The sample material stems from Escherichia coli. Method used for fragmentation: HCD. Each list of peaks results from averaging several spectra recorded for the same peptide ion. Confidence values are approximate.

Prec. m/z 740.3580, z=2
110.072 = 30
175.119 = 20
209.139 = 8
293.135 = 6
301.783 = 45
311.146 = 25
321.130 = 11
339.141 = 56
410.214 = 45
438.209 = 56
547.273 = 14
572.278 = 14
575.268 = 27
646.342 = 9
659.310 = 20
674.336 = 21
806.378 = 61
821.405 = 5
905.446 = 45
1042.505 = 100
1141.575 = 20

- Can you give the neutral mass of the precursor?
  That works out to 1478.701 Da: (m/z − 1.00728) × 2.

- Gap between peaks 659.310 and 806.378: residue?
  The peaks are 147.068 apart, matching phenylalanine (F) with residue mass 147.068.

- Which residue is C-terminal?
  That is arginine (R).

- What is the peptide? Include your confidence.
  GGSHVHVFSPNGER, confident, 99%

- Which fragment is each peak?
  175.119 y1; 572.278 y5; 659.310 y6; 806.378 y7; 905.446 y8; 1042.505 y9; 1141.575 y10; 339.141 b4; 438.209 b5; 575.268 b6; 674.336 b7; 821.405 b8; 321.130 b4-H2O; 311.146 a4; 410.214 a5; 547.273 a6; 646.342 a7; 110.072 H immonium

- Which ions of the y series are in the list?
  y1, y5, y6, y7, y8, y9 and y10.

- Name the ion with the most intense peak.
  That peak, m/z 1042.505, is y9: the last 9 residues (HVFSPNGER), charge 1+.

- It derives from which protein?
  Uncharacterized protein YidR (yidR, P31455), residues 136 to 149.